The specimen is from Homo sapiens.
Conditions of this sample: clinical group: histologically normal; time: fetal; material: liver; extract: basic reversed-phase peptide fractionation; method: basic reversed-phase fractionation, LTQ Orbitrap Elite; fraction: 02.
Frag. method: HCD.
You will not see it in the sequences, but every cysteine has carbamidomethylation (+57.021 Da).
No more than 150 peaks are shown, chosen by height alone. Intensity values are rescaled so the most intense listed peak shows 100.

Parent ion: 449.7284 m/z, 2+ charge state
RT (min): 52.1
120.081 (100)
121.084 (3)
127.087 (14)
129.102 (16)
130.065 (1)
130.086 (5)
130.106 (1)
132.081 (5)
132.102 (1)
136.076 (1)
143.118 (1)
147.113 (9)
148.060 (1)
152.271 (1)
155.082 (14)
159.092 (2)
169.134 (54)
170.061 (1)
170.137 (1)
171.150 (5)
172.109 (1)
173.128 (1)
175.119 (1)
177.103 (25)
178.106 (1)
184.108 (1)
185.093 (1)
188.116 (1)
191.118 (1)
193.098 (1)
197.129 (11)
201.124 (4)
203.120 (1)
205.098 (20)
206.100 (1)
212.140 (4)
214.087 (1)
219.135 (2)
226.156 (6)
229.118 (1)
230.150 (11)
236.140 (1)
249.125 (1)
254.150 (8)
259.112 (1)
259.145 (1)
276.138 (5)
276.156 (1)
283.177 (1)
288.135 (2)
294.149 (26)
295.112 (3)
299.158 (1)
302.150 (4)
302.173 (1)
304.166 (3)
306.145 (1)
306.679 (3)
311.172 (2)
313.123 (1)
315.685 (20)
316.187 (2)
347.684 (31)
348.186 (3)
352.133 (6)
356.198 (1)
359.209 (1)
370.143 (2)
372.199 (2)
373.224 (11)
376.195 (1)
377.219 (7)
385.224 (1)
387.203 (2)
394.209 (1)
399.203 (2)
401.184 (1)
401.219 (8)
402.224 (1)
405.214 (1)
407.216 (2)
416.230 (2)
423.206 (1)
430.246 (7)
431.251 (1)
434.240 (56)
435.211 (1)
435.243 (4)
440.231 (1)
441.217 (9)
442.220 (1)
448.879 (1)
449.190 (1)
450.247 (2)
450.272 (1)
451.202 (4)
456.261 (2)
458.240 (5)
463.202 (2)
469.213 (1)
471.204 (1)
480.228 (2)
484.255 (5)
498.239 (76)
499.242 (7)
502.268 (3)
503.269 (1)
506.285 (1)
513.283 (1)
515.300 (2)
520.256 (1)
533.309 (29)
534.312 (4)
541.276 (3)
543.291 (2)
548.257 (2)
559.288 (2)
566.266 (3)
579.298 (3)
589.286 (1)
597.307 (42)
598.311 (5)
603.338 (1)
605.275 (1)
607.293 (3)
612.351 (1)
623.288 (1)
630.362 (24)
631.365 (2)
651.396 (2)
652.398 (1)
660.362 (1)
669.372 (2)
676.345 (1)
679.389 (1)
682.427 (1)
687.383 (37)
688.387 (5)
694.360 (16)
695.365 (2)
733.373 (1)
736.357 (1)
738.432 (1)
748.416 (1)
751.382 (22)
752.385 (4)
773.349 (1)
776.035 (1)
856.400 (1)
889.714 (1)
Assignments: y1+ +K (147.113) | y2+ +M(+15.99) (294.149) | y3+ +F (441.217) | y4+ +G (498.239) | y5+ +V (597.307) | y5++ (299.158) | y6+ +P (694.360) | y6++ (347.684) | y7+ +G (751.382) | y7++ (376.195) | b2+ +FG (205.098) | b3+ +P (302.150) | b4+ +V (401.219) | b5+ +G (458.240) | y1-H2O+ (129.102) | y1-NH3+ (130.086) | y2-CH4SO+ (230.150) | y2-H2O+ (276.138) | y3-CH4SO+ (377.219) | y3-H2O+ (423.206) | y4-CH4SO+ (434.240) | y4-H2O+ (480.228) | y5-CH4SO+ (533.309) | y6-CH4SO+ (630.362) | y6-CH4SO++ (315.685) | y7-CH4SO+ (687.383) | b5-H2O+ (440.231) | a2+ (177.103) | a4+ (373.224) | a5+ (430.246) | internal GP-CO (127.087) | internal GP (155.082) | internal PV-CO (169.134) | internal PV (197.129) | internal GPV (254.150) | internal FM(+15.99) (295.112) | internal VGF (304.166) | internal GPVG (311.172) | internal GFM(+15.99) (352.133) | internal VGFM(+15.99) (451.202) | internal PVGFM(+15.99) (548.257) | immonium F (120.081) | immonium F 13C (121.084) | y1-H2O+ 13C (130.106) | internal PV-CO 13C (170.137) | a2+ 13C (178.106) | b2+ 13C (206.100) | y6-CH4SO++ 13C (316.187) | y6++ 13C (348.186) | b4+ 13C (402.224) | a5+ 13C (431.251) | y4-CH4SO+ 13C (435.243) | y3+ 13C (442.220) | y4+ 13C (499.242) | y5-CH4SO+ 13C (534.312) | y5+ 13C (598.311) | y6-CH4SO+ 13C (631.365) | y7-CH4SO+ 13C (688.387) | y6+ 13C (695.365) | y7+ 13C (752.385)
Hits:
1) FGPVGFM(+15.99)K (firm, 99%)
Modifications: oxidation on M7; Chemical formula: C43H63N9O10S; Calculated monoisotopic mass: 897.4419 Da; Precursor mass error: +0.4 ppm; Bond coverage: 7 of 7; Precursor neutral mass: 897.442 Da